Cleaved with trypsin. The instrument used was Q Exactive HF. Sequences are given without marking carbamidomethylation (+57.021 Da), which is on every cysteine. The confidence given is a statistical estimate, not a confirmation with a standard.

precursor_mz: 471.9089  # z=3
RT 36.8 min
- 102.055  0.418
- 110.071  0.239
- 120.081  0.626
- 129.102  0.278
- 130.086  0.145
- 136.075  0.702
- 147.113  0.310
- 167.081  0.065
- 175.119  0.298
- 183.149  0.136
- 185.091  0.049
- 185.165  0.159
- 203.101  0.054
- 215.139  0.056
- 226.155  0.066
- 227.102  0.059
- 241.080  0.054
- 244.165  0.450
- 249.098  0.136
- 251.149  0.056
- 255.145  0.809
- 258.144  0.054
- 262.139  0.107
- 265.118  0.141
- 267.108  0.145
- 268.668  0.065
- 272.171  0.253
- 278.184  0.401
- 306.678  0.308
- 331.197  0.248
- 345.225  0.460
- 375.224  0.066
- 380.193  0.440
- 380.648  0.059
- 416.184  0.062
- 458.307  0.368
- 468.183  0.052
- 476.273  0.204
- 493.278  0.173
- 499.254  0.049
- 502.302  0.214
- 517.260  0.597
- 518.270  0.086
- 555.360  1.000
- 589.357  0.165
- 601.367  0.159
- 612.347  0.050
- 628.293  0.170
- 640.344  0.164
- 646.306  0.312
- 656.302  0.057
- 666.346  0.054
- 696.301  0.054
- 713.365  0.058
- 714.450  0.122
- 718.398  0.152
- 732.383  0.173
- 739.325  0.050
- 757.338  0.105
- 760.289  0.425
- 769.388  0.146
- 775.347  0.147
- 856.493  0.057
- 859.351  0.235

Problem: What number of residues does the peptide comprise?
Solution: Length: 12 residues.

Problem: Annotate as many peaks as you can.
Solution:
175.12  y(1) +R
345.23  y(3) +GI
458.31  y(4) +L
555.36  y(5) +P
278.18  y(5)^2
856.49  y(8) +SDV
760.29  b(6)
380.65  b(6)^2
859.35  b(7) +V
265.12  a(2)
468.18  int. QHSD
102.06  E immonium
110.07  H immonium
136.08  Y immonium

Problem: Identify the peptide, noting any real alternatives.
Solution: YEQHSDVPLGIR - 99%
Further peaks fit a co-eluting peptide: LEHLFEEGESPK, charge 3, m/z 472.23; its peaks: y(1) 147.11, y(2) 244.17, y(3) 331.20, b(3) 380.19, b(4) 493.28, y(5) 517.26, b(5) 640.34, y(6) 646.31, b(6) 769.39, y(7) 775.35